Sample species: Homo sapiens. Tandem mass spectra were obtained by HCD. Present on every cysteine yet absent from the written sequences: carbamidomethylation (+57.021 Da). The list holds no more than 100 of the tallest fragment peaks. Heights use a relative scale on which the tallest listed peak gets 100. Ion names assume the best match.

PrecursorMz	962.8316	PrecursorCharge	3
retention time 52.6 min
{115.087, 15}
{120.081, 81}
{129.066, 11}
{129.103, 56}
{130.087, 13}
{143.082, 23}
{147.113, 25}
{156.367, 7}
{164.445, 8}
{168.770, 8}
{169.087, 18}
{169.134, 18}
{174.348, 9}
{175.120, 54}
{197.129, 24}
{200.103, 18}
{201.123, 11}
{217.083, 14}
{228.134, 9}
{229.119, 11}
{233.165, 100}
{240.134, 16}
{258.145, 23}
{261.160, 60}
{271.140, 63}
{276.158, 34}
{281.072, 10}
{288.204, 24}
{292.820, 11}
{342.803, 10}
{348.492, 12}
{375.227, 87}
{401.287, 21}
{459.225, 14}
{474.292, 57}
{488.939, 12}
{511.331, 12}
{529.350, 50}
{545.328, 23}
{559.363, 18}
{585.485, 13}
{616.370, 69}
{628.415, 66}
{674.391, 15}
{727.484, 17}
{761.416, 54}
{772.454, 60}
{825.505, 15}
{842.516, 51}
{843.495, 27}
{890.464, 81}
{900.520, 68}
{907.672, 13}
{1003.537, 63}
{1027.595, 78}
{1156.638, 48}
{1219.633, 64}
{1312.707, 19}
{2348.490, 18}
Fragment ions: 147.113 is y1 | 276.158 is y2 | 375.227 is y3 | 474.292 is y4 | 545.328 is y5 | 616.370 is y6 | 772.454 is y8 | 843.495 is y9 | 900.520 is y10 | 129.103 is y1-H2O | 130.087 is y1-NH3 | 258.145 is y2-H2O | 228.134 is int. AGV | 271.140 is int. AAQ
Putative IDs:
  [+42.0106]-MVLEVCQAVSQRAAQLCGAGVAAVVEK	90%
Modified residues: acetylation on the N-terminus
Formula: C121H208N36O39S3
Cleavages seen: 9 of 26
Protein: Hexokinase-3 (HK3, P52790)
Protein positions: 824-850
Observed mass: 2885.473 Da
Order not shown by the fragments: M1-C17, G20-V21